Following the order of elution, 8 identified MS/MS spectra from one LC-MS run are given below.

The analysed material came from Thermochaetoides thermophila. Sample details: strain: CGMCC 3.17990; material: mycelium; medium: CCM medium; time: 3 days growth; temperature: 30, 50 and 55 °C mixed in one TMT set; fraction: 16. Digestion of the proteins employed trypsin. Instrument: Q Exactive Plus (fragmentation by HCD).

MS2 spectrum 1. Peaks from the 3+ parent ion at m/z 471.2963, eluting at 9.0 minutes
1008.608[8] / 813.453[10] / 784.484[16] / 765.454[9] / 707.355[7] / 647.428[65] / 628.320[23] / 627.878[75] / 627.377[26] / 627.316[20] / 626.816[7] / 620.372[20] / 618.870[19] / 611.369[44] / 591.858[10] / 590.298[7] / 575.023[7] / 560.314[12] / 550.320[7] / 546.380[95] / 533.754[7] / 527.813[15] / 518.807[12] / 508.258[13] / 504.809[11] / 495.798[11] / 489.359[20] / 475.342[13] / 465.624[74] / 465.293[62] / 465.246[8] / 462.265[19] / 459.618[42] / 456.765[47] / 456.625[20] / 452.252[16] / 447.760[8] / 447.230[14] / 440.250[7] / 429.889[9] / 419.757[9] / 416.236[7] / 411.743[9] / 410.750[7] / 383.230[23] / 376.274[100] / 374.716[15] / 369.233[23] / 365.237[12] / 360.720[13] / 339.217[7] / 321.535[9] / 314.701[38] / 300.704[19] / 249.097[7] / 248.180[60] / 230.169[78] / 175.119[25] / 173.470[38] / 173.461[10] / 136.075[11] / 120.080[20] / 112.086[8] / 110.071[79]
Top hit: (tmt)-RLEHTGIK(tmt) [0.99]
Matched intensity: 50%
Peak labels:
1008.608[8] <y7-H2O+> / 813.453[10] <none> / 784.484[16] <y5+> / 765.454[9] <b4+> / 707.355[7] <none> / 647.428[65] <y4+> / 628.320[23] <none> / 627.878[75] <none> / 627.377[26] <none> / 627.316[20] <none> / 626.816[7] <none> / 620.372[20] <none> / 618.870[19] <none> / 611.369[44] <b3-NH3+> / 591.858[10] <none> / 590.298[7] <none> / 575.023[7] <none> / 560.314[12] <none> / 550.320[7] <none> / 546.380[95] <y3+> / 533.754[7] <none> / 527.813[15] <none> / 518.807[12] <b7++> / 508.258[13] <none> / 504.809[11] <y7-H2O++> / 495.798[11] <none> / 489.359[20] <y2+> / 475.342[13] <none> / 465.624[74] <prec-NH3+++> / 465.293[62] <prec-H2O+++> / 465.246[8] <none> / 462.265[19] <b6++> / 459.618[42] <none> / 456.765[47] <none> / 456.625[20] <none> / 452.252[16] <none> / 447.760[8] <none> / 447.230[14] <none> / 440.250[7] <none> / 429.889[9] <none> / 419.757[9] <none> / 416.236[7] <none> / 411.743[9] <none> / 410.750[7] <none> / 383.230[23] <b4++> / 376.274[100] <y1+> / 374.716[15] <b4-NH3++> / 369.233[23] <none> / 365.237[12] <none> / 360.720[13] <none> / 339.217[7] <none> / 321.535[9] <none> / 314.701[38] <b3++> / 300.704[19] <none> / 249.097[7] <none> / 248.180[60] <none> / 230.169[78] <tag ion> / 175.119[25] <none> / 173.470[38] <none> / 173.461[10] <none> / 136.075[11] <none> / 120.080[20] <none> / 112.086[8] <imm R-NH3> / 110.071[79] <imm H>

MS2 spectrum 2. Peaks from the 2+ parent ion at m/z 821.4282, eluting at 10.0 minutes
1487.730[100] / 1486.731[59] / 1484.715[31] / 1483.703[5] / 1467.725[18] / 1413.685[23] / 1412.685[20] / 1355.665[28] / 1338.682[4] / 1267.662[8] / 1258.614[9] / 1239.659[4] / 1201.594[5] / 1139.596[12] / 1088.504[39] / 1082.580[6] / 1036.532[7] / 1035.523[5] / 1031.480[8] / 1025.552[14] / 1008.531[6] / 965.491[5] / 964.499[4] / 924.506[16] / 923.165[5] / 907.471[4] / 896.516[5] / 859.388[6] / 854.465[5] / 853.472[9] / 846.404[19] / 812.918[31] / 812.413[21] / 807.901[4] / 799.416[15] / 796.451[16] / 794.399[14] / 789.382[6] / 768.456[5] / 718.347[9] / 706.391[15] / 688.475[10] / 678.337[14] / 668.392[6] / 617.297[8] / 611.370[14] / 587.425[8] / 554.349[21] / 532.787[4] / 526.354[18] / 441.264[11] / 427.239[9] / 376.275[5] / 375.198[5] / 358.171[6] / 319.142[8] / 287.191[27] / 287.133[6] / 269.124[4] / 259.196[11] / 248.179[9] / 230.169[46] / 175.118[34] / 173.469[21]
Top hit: (tmt)-GPGLGGQGATGGQAER [0.99]
Matched intensity: 57%
Peak labels:
1487.730[100] <none> / 1486.731[59] <none> / 1484.715[31] <none> / 1483.703[5] <none> / 1467.725[18] <b15+> / 1413.685[23] <none> / 1412.685[20] <none> / 1355.665[28] <y15+> / 1338.682[4] <b14+> / 1267.662[8] <b13+> / 1258.614[9] <y14+> / 1239.659[4] <a13+> / 1201.594[5] <y13+> / 1139.596[12] <b12+> / 1088.504[39] <y12+> / 1082.580[6] <b11+> / 1036.532[7] <none> / 1035.523[5] <none> / 1031.480[8] <y11+> / 1025.552[14] <b10+> / 1008.531[6] <b10-NH3+> / 965.491[5] <none> / 964.499[4] <none> / 924.506[16] <b9+> / 923.165[5] <none> / 907.471[4] <b9-NH3+> / 896.516[5] <a9+> / 859.388[6] <none> / 854.465[5] <none> / 853.472[9] <b8+> / 846.404[19] <y9+> / 812.918[31] <prec-NH3++> / 812.413[21] <prec-H2O++> / 807.901[4] <none> / 799.416[15] <none> / 796.451[16] <b7+> / 794.399[14] <none> / 789.382[6] <y8+> / 768.456[5] <a7+> / 718.347[9] <y7+> / 706.391[15] <none> / 688.475[10] <none> / 678.337[14] <y15++> / 668.392[6] <b6+> / 617.297[8] <y6+> / 611.370[14] <b5+> / 587.425[8] <none> / 554.349[21] <b4+> / 532.787[4] <none> / 526.354[18] <a4+> / 441.264[11] <b3+> / 427.239[9] <none> / 376.275[5] <none> / 375.198[5] <y3+> / 358.171[6] <y3-NH3+> / 319.142[8] <none> / 287.191[27] <b1+> / 287.133[6] <y2-NH3+> / 269.124[4] <none> / 259.196[11] <a1+> / 248.179[9] <none> / 230.169[46] <tag ion> / 175.118[34] <y1+> / 173.469[21] <none>

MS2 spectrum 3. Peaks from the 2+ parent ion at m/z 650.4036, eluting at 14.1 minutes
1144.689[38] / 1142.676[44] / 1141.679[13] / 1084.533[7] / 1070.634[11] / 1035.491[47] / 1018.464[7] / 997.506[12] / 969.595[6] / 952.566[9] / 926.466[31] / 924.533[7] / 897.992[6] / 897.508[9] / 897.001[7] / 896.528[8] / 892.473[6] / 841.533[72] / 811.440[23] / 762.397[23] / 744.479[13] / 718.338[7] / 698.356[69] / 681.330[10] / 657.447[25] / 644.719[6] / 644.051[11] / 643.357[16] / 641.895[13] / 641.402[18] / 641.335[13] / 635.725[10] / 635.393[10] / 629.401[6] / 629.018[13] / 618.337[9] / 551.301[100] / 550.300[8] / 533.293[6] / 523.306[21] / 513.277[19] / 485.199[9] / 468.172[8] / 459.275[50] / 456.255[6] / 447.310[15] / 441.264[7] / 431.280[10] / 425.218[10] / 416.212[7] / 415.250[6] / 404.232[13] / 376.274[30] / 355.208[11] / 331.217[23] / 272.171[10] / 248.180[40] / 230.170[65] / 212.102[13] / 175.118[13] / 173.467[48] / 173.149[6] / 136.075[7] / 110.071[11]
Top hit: (tmt)-TQPSPLAK(tmt) [0.99]
Matched intensity: 31%
Peak labels:
1144.689[38] <none> / 1142.676[44] <none> / 1141.679[13] <none> / 1084.533[7] <none> / 1070.634[11] <none> / 1035.491[47] <none> / 1018.464[7] <none> / 997.506[12] <none> / 969.595[6] <y7+> / 952.566[9] <y7-NH3+> / 926.466[31] <none> / 924.533[7] <b7+> / 897.992[6] <none> / 897.508[9] <none> / 897.001[7] <none> / 896.528[8] <none> / 892.473[6] <none> / 841.533[72] <y6+> / 811.440[23] <none> / 762.397[23] <none> / 744.479[13] <y5+> / 718.338[7] <none> / 698.356[69] <none> / 681.330[10] <none> / 657.447[25] <y4+> / 644.719[6] <none> / 644.051[11] <none> / 643.357[16] <b4+> / 641.895[13] <prec-NH3++> / 641.402[18] <prec-H2O++> / 641.335[13] <none> / 635.725[10] <none> / 635.393[10] <none> / 629.401[6] <none> / 629.018[13] <none> / 618.337[9] <none> / 551.301[100] <none> / 550.300[8] <none> / 533.293[6] <none> / 523.306[21] <none> / 513.277[19] <none> / 485.199[9] <none> / 468.172[8] <none> / 459.275[50] <b2+> / 456.255[6] <none> / 447.310[15] <y2+> / 441.264[7] <b2-H2O+> / 431.280[10] <a2+> / 425.218[10] <none> / 416.212[7] <none> / 415.250[6] <none> / 404.232[13] <none> / 376.274[30] <y1+> / 355.208[11] <none> / 331.217[23] <b1+> / 272.171[10] <none> / 248.180[40] <none> / 230.170[65] <tag ion> / 212.102[13] <none> / 175.118[13] <none> / 173.467[48] <none> / 173.149[6] <none> / 136.075[7] <none> / 110.071[11] <none>

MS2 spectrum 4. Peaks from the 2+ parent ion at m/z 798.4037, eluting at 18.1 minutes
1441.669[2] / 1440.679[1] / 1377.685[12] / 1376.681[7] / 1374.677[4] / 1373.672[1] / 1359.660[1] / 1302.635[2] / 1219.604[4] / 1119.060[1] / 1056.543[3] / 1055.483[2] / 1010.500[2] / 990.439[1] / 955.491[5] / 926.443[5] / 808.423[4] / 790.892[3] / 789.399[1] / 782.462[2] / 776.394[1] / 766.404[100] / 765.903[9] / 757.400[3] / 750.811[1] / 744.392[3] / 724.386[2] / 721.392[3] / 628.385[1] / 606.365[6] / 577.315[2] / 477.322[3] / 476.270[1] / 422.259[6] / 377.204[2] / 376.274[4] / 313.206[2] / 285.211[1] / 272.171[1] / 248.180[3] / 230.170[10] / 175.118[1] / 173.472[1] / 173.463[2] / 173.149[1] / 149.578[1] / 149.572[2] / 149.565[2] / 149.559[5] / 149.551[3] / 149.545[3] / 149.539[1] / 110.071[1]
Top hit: (tmt)-M(ox)YTFSDETK(tmt) [0.90]
Matched intensity: 62%
Peak labels:
1441.669[2] <none> / 1440.679[1] <none> / 1377.685[12] <none> / 1376.681[7] <none> / 1374.677[4] <none> / 1373.672[1] <none> / 1359.660[1] <none> / 1302.635[2] <none> / 1219.604[4] <y8+> / 1119.060[1] <none> / 1056.543[3] <y7+> / 1055.483[2] <b7-CH4SO+> / 1010.500[2] <none> / 990.439[1] <b6+> / 955.491[5] <y6+> / 926.443[5] <b6-CH4SO+> / 808.423[4] <y5+> / 790.892[3] <none> / 789.399[1] <prec-H2O++> / 782.462[2] <none> / 776.394[1] <none> / 766.404[100] <prec-CH4SO++> / 765.903[9] <none> / 757.400[3] <none> / 750.811[1] <none> / 744.392[3] <none> / 724.386[2] <b4-CH4SO+> / 721.392[3] <y4+> / 628.385[1] <none> / 606.365[6] <y3+> / 577.315[2] <b3-CH4SO+> / 477.322[3] <y2+> / 476.270[1] <b2-CH4SO+> / 422.259[6] <none> / 377.204[2] <b1+> / 376.274[4] <y1+> / 313.206[2] <none> / 285.211[1] <none> / 272.171[1] <none> / 248.180[3] <none> / 230.170[10] <tag ion> / 175.118[1] <none> / 173.472[1] <none> / 173.463[2] <none> / 173.149[1] <none> / 149.578[1] <none> / 149.572[2] <none> / 149.565[2] <none> / 149.559[5] <none> / 149.551[3] <none> / 149.545[3] <none> / 149.539[1] <none> / 110.071[1] <none>

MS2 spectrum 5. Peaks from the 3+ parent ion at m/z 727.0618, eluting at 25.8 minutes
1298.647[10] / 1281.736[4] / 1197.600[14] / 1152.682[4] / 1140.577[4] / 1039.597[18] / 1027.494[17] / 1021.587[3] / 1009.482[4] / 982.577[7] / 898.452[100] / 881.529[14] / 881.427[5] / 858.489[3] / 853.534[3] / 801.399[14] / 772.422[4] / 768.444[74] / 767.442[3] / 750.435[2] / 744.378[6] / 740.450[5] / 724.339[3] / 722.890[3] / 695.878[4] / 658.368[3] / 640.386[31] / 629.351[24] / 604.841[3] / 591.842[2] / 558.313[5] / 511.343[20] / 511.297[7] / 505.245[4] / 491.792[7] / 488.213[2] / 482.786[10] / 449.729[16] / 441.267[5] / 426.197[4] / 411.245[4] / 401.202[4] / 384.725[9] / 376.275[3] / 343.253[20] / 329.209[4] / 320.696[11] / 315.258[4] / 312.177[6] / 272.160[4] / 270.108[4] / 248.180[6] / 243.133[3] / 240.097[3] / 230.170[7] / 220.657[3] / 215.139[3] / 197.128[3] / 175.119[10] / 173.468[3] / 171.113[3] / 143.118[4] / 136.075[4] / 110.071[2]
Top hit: (tmt)-IPAEQITGLEPGDAFVHR [0.99]
Matched intensity: 82%
Peak labels:
1298.647[10] <y12+> / 1281.736[4] <none> / 1197.600[14] <y11+> / 1152.682[4] <b9+> / 1140.577[4] <y10+> / 1039.597[18] <b8+> / 1027.494[17] <y9+> / 1021.587[3] <b8-H2O+> / 1009.482[4] <y9-H2O+> / 982.577[7] <b7+> / 898.452[100] <y8+> / 881.529[14] <b6+> / 881.427[5] <y8-NH3+> / 858.489[3] <none> / 853.534[3] <a6+> / 801.399[14] <y7+> / 772.422[4] <none> / 768.444[74] <b5+> / 767.442[3] <none> / 750.435[2] <b5-H2O+> / 744.378[6] <y6+> / 740.450[5] <a5+> / 724.339[3] <none> / 722.890[3] <none> / 695.878[4] <none> / 658.368[3] <none> / 640.386[31] <b4+> / 629.351[24] <y5+> / 604.841[3] <none> / 591.842[2] <none> / 558.313[5] <y4+> / 511.343[20] <b3+> / 511.297[7] <none> / 505.245[4] <y9-H2O++> / 491.792[7] <none> / 488.213[2] <internal-PGDAF> / 482.786[10] <none> / 449.729[16] <y8++> / 441.267[5] <none> / 426.197[4] <internal-PAEQ> / 411.245[4] <y3+> / 401.202[4] <y7++> / 384.725[9] <none> / 376.275[3] <none> / 343.253[20] <b1+> / 329.209[4] <none> / 320.696[11] <none> / 315.258[4] <a1+> / 312.177[6] <y2+> / 272.160[4] <internal-ITG> / 270.108[4] <internal-PGD> / 248.180[6] <none> / 243.133[3] <internal-LE> / 240.097[3] <none> / 230.170[7] <tag ion> / 220.657[3] <none> / 215.139[3] <internal-IT> / 197.128[3] <internal-IT-H2O> / 175.119[10] <y1+> / 173.468[3] <none> / 171.113[3] <internal-GL> / 143.118[4] <internal-GL-CO> / 136.075[4] <none> / 110.071[2] <imm H>

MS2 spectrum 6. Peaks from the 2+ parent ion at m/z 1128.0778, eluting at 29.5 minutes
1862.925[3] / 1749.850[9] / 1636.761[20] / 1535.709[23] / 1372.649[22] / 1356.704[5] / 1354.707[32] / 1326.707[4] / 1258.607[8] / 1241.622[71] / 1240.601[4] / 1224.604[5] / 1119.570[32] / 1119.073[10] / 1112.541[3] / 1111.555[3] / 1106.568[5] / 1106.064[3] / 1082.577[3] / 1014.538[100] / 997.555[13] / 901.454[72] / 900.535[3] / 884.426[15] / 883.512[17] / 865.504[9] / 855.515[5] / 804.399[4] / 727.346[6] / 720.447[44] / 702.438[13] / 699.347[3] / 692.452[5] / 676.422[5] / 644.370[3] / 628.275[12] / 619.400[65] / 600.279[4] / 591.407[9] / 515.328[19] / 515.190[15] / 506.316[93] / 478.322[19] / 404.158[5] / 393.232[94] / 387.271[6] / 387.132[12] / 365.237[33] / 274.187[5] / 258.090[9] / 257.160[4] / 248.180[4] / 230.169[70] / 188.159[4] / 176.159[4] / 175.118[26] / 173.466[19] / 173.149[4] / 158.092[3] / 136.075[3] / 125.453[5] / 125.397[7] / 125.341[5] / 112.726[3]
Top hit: (tmt)-YLLTYNEDIPC(cam)EQLVR [0.99]
Matched intensity: 92%
Peak labels:
1862.925[3] <y15+> / 1749.850[9] <y14+> / 1636.761[20] <y13+> / 1535.709[23] <y12+> / 1372.649[22] <y11+> / 1356.704[5] <none> / 1354.707[32] <b9+> / 1326.707[4] <a9+> / 1258.607[8] <y10+> / 1241.622[71] <b8+> / 1240.601[4] <y10-H2O+> / 1224.604[5] <b8-NH3+> / 1119.570[32] <prec-NH3++> / 1119.073[10] <prec-H2O++> / 1112.541[3] <y9-NH3+> / 1111.555[3] <y9-H2O+> / 1106.568[5] <none> / 1106.064[3] <none> / 1082.577[3] <none> / 1014.538[100] <y8+> / 997.555[13] <b6+> / 901.454[72] <y7+> / 900.535[3] <none> / 884.426[15] <y7-NH3+> / 883.512[17] <b5+> / 865.504[9] <b5-H2O+> / 855.515[5] <a5+> / 804.399[4] <y6+> / 727.346[6] <internal-PC(cam)EQLV> / 720.447[44] <b4+> / 702.438[13] <b4-H2O+> / 699.347[3] <none> / 692.452[5] <a4+> / 676.422[5] <none> / 644.370[3] <y5+> / 628.275[12] <internal-PC(cam)EQL> / 619.400[65] <b3+> / 600.279[4] <none> / 591.407[9] <a3+> / 515.328[19] <y4+> / 515.190[15] <internal-PC(cam)EQ> / 506.316[93] <b2+> / 478.322[19] <a2+> / 404.158[5] <none> / 393.232[94] <b1+> / 387.271[6] <y3+> / 387.132[12] <internal-PC(cam)E> / 365.237[33] <a1+> / 274.187[5] <y2+> / 258.090[9] <internal-PC(cam)> / 257.160[4] <y2-NH3+> / 248.180[4] <none> / 230.169[70] <tag ion> / 188.159[4] <none> / 176.159[4] <none> / 175.118[26] <y1+> / 173.466[19] <none> / 173.149[4] <none> / 158.092[3] <y1-NH3+> / 136.075[3] <imm Y> / 125.453[5] <none> / 125.397[7] <none> / 125.341[5] <none> / 112.726[3] <none>

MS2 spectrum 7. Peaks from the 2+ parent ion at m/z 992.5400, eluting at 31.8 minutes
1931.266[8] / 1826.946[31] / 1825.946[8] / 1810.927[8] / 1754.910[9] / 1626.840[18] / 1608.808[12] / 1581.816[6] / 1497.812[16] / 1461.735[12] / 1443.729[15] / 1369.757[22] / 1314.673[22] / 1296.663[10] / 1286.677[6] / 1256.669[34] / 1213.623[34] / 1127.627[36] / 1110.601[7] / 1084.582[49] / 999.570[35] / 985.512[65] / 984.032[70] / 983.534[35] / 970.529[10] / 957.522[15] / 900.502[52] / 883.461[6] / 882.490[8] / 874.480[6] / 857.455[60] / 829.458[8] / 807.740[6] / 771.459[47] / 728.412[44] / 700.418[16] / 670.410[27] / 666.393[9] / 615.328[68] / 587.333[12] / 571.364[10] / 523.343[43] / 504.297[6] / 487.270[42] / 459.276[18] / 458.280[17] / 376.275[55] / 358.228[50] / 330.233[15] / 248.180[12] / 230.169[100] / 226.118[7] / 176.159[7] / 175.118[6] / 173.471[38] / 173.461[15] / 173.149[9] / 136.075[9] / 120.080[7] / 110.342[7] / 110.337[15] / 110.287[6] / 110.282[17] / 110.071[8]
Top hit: (tmt)-QEQLEQVETFFK(tmt) [0.99]
Matched intensity: 80%
Peak labels:
1931.266[8] <none> / 1826.946[31] <none> / 1825.946[8] <none> / 1810.927[8] <none> / 1754.910[9] <none> / 1626.840[18] <y11+> / 1608.808[12] <b11+> / 1581.816[6] <none> / 1497.812[16] <y10+> / 1461.735[12] <b10+> / 1443.729[15] <b10-H2O+> / 1369.757[22] <y9+> / 1314.673[22] <b9+> / 1296.663[10] <b9-H2O+> / 1286.677[6] <a9+> / 1256.669[34] <y8+> / 1213.623[34] <b8+> / 1127.627[36] <y7+> / 1110.601[7] <y7-NH3+> / 1084.582[49] <b7+> / 999.570[35] <y6+> / 985.512[65] <b6+> / 984.032[70] <prec-NH3++> / 983.534[35] <prec-H2O++> / 970.529[10] <none> / 957.522[15] <a6+> / 900.502[52] <y5+> / 883.461[6] <none> / 882.490[8] <y5-H2O+> / 874.480[6] <none> / 857.455[60] <b5+> / 829.458[8] <a5+> / 807.740[6] <none> / 771.459[47] <y4+> / 728.412[44] <b4+> / 700.418[16] <a4+> / 670.410[27] <y3+> / 666.393[9] <none> / 615.328[68] <b3+> / 587.333[12] <a3+> / 571.364[10] <none> / 523.343[43] <y2+> / 504.297[6] <none> / 487.270[42] <b2+> / 459.276[18] <a2+> / 458.280[17] <none> / 376.275[55] <y1+> / 358.228[50] <b1+> / 330.233[15] <a1+> / 248.180[12] <none> / 230.169[100] <tag ion> / 226.118[7] <none> / 176.159[7] <none> / 175.118[6] <none> / 173.471[38] <none> / 173.461[15] <none> / 173.149[9] <none> / 136.075[9] <none> / 120.080[7] <imm F> / 110.342[7] <none> / 110.337[15] <none> / 110.287[6] <none> / 110.282[17] <none> / 110.071[8] <none>

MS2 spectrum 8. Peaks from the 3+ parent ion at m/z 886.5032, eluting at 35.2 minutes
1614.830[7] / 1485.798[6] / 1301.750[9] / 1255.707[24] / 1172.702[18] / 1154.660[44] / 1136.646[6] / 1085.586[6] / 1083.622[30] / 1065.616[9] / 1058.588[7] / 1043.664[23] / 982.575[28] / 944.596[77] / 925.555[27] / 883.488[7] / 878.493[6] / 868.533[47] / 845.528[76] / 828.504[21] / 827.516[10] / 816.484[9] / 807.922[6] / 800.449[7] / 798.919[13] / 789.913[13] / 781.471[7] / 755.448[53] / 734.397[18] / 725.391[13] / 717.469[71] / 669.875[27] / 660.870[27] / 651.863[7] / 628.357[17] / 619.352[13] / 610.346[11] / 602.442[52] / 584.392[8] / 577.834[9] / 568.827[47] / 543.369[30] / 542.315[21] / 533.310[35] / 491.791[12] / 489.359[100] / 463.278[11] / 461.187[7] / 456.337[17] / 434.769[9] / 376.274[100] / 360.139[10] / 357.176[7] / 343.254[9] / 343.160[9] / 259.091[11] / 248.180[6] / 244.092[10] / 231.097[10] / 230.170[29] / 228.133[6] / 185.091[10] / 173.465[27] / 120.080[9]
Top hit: (tmt)-LLSPDLGGTATTEEVVQDILK(tmt) [0.99]
Matched intensity: 71%
Peak labels:
1614.830[7] <b14+> / 1485.798[6] <b13+> / 1301.750[9] <y9+> / 1255.707[24] <b11+> / 1172.702[18] <y8+> / 1154.660[44] <b10+> / 1136.646[6] <b10-H2O+> / 1085.586[6] <none> / 1083.622[30] <b9+> / 1065.616[9] <b9-H2O+> / 1058.588[7] <none> / 1043.664[23] <y7+> / 982.575[28] <b8+> / 944.596[77] <y6+> / 925.555[27] <b7+> / 883.488[7] <none> / 878.493[6] <none> / 868.533[47] <b6+> / 845.528[76] <y5+> / 828.504[21] <y5-NH3+> / 827.516[10] <y5-H2O+> / 816.484[9] <none> / 807.922[6] <none> / 800.449[7] <none> / 798.919[13] <none> / 789.913[13] <none> / 781.471[7] <none> / 755.448[53] <b5+> / 734.397[18] <none> / 725.391[13] <none> / 717.469[71] <y4+> / 669.875[27] <none> / 660.870[27] <none> / 651.863[7] <none> / 628.357[17] <none> / 619.352[13] <none> / 610.346[11] <none> / 602.442[52] <y3+> / 584.392[8] <none> / 577.834[9] <none> / 568.827[47] <none> / 543.369[30] <b3+> / 542.315[21] <none> / 533.310[35] <none> / 491.791[12] <none> / 489.359[100] <y2+> / 463.278[11] <none> / 461.187[7] <internal-TTEE> / 456.337[17] <b2+> / 434.769[9] <none> / 376.274[100] <y1+> / 360.139[10] <internal-TEE> / 357.176[7] <internal-QDI> / 343.254[9] <b1+> / 343.160[9] <internal-VQD> / 259.091[11] <internal-EE> / 248.180[6] <none> / 244.092[10] <internal-QD> / 231.097[10] <internal-TE> / 230.170[29] <tag ion> / 228.133[6] <internal-VQ> / 185.091[10] <internal-SP> / 173.465[27] <none> / 120.080[9] <none>